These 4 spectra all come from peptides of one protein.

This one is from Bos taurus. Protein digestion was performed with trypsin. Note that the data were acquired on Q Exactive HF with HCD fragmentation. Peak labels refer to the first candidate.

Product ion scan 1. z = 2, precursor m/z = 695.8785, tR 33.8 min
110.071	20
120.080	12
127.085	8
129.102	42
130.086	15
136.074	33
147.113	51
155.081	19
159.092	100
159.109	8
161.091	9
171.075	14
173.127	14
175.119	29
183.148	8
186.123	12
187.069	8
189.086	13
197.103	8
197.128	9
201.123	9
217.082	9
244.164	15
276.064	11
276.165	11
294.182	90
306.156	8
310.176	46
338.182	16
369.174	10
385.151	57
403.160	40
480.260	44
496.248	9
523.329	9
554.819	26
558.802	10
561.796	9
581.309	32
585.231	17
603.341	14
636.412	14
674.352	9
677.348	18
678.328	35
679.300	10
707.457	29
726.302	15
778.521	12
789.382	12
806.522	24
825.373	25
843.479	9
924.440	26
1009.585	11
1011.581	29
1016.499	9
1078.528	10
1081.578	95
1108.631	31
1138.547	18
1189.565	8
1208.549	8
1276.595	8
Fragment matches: 147.113 [y1 +K] | 310.176 [y2 +Y] | 585.231 [y4 +C[+57.0215]D] | 523.329 [b5] | 636.412 [b6 +L] | 707.457 [b7 +A] | 806.522 [b8 +V] | 1081.578 [b10 +C[+57.0215]D] | 129.102 [y1-18] | 130.086 [y1-17] | 369.174 [y6-18^2] | 197.103 [b2-17] | 136.074 [Imm-Y]
Shortlist:
1. GRVPLLAVC[+57.0215]DYK 99%

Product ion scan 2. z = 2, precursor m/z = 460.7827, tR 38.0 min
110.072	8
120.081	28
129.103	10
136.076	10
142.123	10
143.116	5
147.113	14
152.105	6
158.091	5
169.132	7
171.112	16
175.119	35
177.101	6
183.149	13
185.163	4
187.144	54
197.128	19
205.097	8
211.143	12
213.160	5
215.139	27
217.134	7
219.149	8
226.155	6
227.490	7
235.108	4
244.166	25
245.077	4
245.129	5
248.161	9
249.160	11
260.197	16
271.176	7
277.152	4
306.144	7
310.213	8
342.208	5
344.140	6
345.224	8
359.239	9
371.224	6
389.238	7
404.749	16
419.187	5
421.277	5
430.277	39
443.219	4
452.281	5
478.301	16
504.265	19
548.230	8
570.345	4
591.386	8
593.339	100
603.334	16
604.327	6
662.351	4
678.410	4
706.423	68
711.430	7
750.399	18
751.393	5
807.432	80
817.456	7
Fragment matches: 175.119 [y1 +R] | 359.239 [y3 +AL] | 430.277 [y4 +A] | 593.339 [y5 +Y] | 706.423 [y6 +I] | 215.139 [b2 +LT] | 158.091 [y1-17] | 271.176 [y2-17] | 197.128 [b2-18] | 310.213 [b3-18] | 187.144 [a2] | 235.108 [internal-YA] | 249.160 [internal-IY-28] | 277.152 [internal-IY] | 306.144 [internal-YAA] | 136.076 [Imm-Y]
Shortlist:
1. LTIYAALR 99%
Probably mixed in: IGFVDELK (2+), giving 147.113 [y1] | 171.112 [b2] | 260.197 [y2] | 389.238 [y3] | 504.265 [y4] | 603.334 [y5] | 750.399 [y6]

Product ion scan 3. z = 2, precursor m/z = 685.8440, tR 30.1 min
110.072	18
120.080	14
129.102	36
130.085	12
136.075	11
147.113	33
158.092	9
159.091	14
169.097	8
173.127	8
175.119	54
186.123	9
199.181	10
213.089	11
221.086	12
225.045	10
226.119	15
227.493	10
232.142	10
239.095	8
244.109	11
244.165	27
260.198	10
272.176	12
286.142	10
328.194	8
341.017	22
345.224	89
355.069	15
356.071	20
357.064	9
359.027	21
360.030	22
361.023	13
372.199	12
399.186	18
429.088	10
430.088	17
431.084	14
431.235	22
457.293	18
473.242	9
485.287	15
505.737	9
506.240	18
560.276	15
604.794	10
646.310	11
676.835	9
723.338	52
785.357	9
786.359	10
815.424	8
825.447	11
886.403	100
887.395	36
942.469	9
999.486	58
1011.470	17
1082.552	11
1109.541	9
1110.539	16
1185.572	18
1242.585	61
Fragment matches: 175.119 [y1 +R] | 431.235 [y4 +AGQ] | 560.276 [y5 +E] | 723.338 [y6 +Y] | 886.403 [y7 +Y] | 999.486 [y8 +L] | 1185.572 [y9 +W] | 1242.585 [y10 +G] | 186.123 [b2 +KG] | 372.199 [b3 +W] | 485.287 [b4 +L] | 158.092 [y1-17] | 169.097 [b2-17] | 457.293 [a4] | 676.835 [prec-18^2] | 136.075 [Imm-Y] | 159.091 [Imm-W]
Shortlist:
1. KGWLYYEAGQR 99%

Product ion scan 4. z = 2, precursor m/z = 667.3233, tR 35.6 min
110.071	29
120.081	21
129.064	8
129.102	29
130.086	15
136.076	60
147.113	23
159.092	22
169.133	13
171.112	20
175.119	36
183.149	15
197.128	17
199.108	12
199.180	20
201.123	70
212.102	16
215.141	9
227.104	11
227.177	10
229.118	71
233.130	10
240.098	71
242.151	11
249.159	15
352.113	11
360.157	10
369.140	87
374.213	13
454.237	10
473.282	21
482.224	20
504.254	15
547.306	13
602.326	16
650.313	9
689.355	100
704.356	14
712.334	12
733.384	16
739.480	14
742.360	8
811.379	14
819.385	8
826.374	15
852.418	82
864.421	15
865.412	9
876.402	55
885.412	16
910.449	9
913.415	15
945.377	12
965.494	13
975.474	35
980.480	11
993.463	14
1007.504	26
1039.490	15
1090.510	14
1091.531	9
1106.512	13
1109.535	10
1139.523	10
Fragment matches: 175.119 [y1 +R] | 374.213 [y3 +QA] | 473.282 [y4 +V] | 602.326 [y5 +E] | 689.355 [y6 +S] | 852.418 [y7 +Y] | 240.098 [b2 +[-17.0265]-QQ] | 369.140 [b3 +E] | 482.224 [b4 +L] | 352.113 [b3-17] | 212.102 [a2] | 136.076 [Imm-Y]
Shortlist:
1. [-17.0265]-QQELYSEVQAR 99%

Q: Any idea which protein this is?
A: Plectin (PLEC, A0A3Q1MRS3).